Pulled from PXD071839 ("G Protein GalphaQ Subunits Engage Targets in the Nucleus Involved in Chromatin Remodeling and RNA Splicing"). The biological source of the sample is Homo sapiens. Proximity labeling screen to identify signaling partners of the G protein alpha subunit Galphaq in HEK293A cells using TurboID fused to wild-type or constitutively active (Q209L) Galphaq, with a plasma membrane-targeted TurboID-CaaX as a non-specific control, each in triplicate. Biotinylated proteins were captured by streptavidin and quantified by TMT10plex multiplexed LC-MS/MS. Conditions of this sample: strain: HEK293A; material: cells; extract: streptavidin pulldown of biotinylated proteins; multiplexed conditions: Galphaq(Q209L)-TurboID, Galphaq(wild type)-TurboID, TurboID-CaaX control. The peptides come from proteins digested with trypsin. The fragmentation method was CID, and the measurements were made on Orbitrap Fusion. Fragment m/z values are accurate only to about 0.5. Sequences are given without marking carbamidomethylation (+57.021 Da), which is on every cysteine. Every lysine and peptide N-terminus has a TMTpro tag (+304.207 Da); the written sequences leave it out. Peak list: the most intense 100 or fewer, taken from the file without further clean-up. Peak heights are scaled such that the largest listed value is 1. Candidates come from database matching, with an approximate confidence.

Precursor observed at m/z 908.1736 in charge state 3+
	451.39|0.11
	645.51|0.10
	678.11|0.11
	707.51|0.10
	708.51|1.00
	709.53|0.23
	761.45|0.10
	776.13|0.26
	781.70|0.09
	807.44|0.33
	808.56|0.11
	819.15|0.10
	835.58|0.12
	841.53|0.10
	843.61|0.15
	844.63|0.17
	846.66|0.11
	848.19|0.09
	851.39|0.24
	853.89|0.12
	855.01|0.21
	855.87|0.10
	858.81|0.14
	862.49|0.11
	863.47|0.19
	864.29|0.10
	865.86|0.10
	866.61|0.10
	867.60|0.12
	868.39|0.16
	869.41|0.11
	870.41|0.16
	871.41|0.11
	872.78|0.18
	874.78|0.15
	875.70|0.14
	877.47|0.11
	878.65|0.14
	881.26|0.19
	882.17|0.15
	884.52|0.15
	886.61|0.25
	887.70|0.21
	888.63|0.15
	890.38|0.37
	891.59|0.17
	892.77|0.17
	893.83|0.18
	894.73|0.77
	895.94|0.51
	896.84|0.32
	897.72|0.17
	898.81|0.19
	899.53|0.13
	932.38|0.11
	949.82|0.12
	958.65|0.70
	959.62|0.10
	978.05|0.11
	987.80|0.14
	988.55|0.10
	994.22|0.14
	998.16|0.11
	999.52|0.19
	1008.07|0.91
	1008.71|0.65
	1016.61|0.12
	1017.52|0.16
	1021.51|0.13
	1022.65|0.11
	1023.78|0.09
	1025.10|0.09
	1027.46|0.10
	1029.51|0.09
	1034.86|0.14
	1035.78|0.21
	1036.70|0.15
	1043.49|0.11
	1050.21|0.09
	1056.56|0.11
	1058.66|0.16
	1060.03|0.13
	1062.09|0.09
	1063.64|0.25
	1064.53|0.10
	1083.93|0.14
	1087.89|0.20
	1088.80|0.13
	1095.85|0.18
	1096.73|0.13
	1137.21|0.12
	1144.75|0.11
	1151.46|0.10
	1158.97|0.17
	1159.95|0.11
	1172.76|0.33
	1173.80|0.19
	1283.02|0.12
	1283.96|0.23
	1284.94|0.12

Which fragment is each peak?
ion	m/z
y1	451.39
b3	645.51
y3	708.51
y3 iso1	709.53
y11²⁺	776.13
y4	807.44
y12²⁺	844.63
b15²⁺	1008.07
y6	1034.86
b6	1035.78
b6 iso1	1036.70
b7	1172.76
b7 iso1	1173.80

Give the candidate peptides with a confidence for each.
VQLYNLHPFGSQQVVPCK
P(correct): 0.99

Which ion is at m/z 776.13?
The annotation at m/z 776.13 is y11²⁺, which stands for the last 11 residues (PFGSQQVVPCK), charge 2+.

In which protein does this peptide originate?
BLOC-2 complex member HPS3 (HPS3, Q969F9), residues 2 to 19.